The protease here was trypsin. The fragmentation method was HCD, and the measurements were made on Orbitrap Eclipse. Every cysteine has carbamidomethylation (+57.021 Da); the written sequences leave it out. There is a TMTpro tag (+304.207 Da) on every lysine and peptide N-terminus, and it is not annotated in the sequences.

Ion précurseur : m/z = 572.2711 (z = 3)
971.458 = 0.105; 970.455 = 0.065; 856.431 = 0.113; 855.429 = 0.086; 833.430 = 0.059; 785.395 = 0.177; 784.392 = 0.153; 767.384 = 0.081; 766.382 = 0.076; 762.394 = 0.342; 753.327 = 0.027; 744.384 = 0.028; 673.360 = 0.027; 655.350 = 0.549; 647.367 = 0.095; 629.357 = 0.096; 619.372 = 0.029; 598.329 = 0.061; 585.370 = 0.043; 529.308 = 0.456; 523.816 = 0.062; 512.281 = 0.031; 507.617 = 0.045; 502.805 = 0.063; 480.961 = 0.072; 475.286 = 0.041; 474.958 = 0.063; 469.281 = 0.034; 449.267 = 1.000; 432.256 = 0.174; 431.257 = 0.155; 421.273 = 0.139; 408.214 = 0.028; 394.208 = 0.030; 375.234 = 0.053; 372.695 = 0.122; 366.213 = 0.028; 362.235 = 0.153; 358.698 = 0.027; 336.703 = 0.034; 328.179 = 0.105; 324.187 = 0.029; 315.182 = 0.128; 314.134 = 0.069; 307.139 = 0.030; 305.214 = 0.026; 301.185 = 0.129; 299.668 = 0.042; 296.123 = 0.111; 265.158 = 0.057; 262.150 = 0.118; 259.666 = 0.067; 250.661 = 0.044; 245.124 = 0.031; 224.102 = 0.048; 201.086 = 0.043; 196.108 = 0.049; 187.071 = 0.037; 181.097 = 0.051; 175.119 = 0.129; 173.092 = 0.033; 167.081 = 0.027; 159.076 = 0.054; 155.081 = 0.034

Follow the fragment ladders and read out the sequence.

Taking the precursor at m/z 572.2711 with its charge of 3+, we get a neutral mass of 1713.791 Da.

y ions: C-terminus first, starting mass water plus a proton (19.018):
y1 175.119: +156.101 = R
y2 262.150: +87.031 = S
y3 375.234: +113.084 = L/I
y4 432.256: +57.022 = G
y5 529.308: +97.052 = P
y 753.327: +224.019 = residues not identified by this step
Step from the last y ion to MH+: 961.47 = residues not identified by this step

Here is the b series, read from the N-terminus and starting from a proton (1.007):
b1 362.235: +361.228 = G with the terminal +304.21
b2 449.267: +87.032 = S
b4 647.367: +198.100 = tentatively P + T, order unknown
b5 762.394: +115.027 = D
b6 833.430: +71.036 = A

Across the two ladders, b 833.430 to the complement of y 753.327: 129.05 = E

The steps fix GS(198.100 Da)DAE(224.019 Da)PGLSR, where a mass stands for residues that they leave open. Mass does not tell L from I, so L stands for either.

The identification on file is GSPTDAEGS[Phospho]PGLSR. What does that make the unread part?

PT weighs 198.100, for the gap of 198.100.
GS[Phospho] weighs 224.020, for the gap of 224.019.
The whole peptide comes to 1713.790 Da, against 1713.791 measured.

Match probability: 99%
Interpreted peaks:
- 155.081: internal PG
- 159.076: internal DA-CO
- 173.092: internal AE-CO
- 175.119: y1
- 187.071: internal DA
- 201.086: internal AE
- 245.124: y2-NH3
- 262.150: y2
- 265.158: y5²⁺
- 296.123: internal PTD-H2O
- 299.668: y6-H3PO4²⁺
- 305.214: intact tag
- 314.134: internal PTD
- 328.179: y7-H3PO4²⁺
- 362.235: b1
- 375.234: y3
- 421.273: a2
- 431.257: b2-H2O
- 432.256: y4
- 449.267: b2
- 512.281: y5-NH3
- 529.308: y5
- 598.329: y6-H3PO4
- 619.372: a4
- 629.357: b4-H2O
- 647.367: b4
- 655.350: y7-H3PO4
- 744.384: b5-H2O
- 753.327: y7
- 762.394: b5
- 784.392: y8-H3PO4
- 833.430: b6
- 855.429: y9-H3PO4
- 970.455: y10-H3PO4